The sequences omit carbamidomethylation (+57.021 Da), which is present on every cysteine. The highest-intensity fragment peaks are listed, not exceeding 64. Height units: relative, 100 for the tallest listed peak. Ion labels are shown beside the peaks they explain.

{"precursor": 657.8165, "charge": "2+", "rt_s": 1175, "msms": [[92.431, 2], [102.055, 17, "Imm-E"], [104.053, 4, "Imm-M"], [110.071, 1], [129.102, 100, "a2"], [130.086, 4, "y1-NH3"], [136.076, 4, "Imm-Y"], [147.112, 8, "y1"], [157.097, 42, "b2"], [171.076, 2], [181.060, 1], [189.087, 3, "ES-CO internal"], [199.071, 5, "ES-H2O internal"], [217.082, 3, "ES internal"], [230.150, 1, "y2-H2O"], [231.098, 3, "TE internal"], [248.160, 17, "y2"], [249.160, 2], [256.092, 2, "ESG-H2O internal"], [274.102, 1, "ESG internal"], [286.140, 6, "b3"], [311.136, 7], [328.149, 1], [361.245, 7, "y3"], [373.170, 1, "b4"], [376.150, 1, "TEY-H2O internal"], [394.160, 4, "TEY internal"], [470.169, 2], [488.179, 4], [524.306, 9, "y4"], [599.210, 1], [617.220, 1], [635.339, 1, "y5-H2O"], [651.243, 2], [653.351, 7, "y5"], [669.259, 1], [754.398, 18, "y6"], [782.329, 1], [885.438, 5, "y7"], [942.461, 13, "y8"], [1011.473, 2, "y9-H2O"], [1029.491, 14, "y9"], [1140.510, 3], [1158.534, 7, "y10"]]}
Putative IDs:
* GVESGMTEYITK	99%
Modifications: none
Bond coverage: 10 of 11
Source protein: Sensor histidine kinase CheAY (cheAY, O25153)
Position in protein: 770-781
Measured neutral mass: 1313.618 Da
Residues the ladder does not order: G1-V2

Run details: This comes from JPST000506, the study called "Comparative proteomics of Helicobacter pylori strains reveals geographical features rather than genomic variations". Sample conditions: organism: Helicobacter pylori. Protein digestion was performed with trypsin.